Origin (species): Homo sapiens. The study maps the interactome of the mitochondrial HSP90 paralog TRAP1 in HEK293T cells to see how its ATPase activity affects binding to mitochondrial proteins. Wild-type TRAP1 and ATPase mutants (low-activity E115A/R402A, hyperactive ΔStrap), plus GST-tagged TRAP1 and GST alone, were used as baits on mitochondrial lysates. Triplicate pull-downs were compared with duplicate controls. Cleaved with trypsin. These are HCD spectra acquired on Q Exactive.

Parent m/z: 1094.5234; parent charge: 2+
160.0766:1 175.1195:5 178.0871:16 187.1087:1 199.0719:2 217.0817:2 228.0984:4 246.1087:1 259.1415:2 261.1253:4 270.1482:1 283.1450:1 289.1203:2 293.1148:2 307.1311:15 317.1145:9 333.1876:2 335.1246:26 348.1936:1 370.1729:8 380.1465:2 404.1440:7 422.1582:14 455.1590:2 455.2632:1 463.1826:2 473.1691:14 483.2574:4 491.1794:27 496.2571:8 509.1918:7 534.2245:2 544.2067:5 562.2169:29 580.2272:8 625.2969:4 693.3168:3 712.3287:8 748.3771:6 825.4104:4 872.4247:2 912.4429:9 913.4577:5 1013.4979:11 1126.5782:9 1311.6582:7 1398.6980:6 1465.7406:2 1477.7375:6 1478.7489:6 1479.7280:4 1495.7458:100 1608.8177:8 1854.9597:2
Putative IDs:
1) [Acetyl]-YESSALPSGQLTSLSEYASR	85%
2) none of these	15%
Modifications: acetylation on the N-terminus | Elemental formula: C94H146N24O36 | Bonds covered: 16 of 19 | Order taken from the database: Y1-E2, G9-Q10, A18-S19
Peaks accounted for: 175.1195 (y1), 333.1876 (y3), 496.2571 (y4), 625.2969 (y5), 712.3287 (y6), 825.4104 (y7), 912.4429 (y8), 1013.4979 (y9), 1126.5782 (y10), 1311.6582 (y12), 1398.6980 (y13), 1495.7458 (y14), 748.3771 (y14²⁺), 1608.8177 (y15), 335.1246 (b2), 422.1582 (b3), 509.1918 (b4), 580.2272 (b5), 693.3168 (b6), 1477.7375 (y14-H2O), 317.1145 (b2-H2O), 404.1440 (b3-H2O), 491.1794 (b4-H2O), 562.2169 (b5-H2O), 178.0871 (a1), 307.1311 (a2), 199.0719 (ES-H2O internal), 217.0817 (ES internal), 228.0984 (SSA-H2O internal), 246.1087 (SSA internal), 293.1148 (EY internal), 370.1729 (PSGQ internal), 380.1465 (SEY internal), 483.2574 (PSGQL internal), 1478.7489 (y14-H2O isotope)